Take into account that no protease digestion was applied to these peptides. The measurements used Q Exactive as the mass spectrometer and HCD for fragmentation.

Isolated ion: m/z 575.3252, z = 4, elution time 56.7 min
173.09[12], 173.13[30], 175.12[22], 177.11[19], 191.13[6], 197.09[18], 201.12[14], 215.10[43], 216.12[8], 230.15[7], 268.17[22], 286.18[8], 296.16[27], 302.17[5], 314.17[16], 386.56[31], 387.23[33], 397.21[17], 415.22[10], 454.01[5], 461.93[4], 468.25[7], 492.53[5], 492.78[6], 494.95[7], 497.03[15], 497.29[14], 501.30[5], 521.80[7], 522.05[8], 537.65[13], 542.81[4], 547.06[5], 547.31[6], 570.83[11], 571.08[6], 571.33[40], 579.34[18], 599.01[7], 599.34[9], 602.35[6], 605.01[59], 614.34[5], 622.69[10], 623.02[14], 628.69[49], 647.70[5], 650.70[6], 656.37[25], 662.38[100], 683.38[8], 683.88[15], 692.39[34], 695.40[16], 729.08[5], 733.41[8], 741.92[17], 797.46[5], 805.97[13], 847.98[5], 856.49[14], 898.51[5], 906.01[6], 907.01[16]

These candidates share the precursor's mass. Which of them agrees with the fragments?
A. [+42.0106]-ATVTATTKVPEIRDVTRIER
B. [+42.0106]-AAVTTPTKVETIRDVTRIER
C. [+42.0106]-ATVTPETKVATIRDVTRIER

A, [+42.0106]-ATVTATTKVPEIRDVTRIER. Ion matches (b and y): 21 for A, 7 for B and 11 for C.

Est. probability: 99%
Peak assignments: 662.38 y17+++, 605.01 y15+++, 628.69 y16+++, 215.10 b2+, 571.33 y14+++, 692.39 y11++, 387.23 y6++, 386.56 y9+++, 173.13 internal TV-CO, 296.16 b3-H2O+, 175.12 y1+, 197.09 b2-H2O+, 579.34 y9++, 741.92 y12++, 397.21 b4-H2O+, 314.17 b3+, 907.01 y15++, 695.40 y18+++, 497.03 y17++++, 683.88 y11-NH3++, 856.49 y14++, 201.12 internal TV, 497.29 y17++++ 13C, 805.97 y13++, 537.65 y13+++, 173.09 internal TA, 570.83 precursor-H2O++++, 415.22 b4+, 733.41 y12-NH3++, 522.05 y18++++ 13C, 286.18 a3+, 683.38 y11-H2O++, 230.15 internal TK, 521.80 y18++++, 494.95 y12+++, 468.25 b5-H2O+, 547.31 y19++++ 13C, 571.08 precursor-H2O++++ 13C, 302.17 internal TVT, 547.06 y19++++, 797.46 y13-NH3++, 847.98 y14-NH3++, 898.51 y15-NH3++, 729.08 y19+++, 461.93 y11+++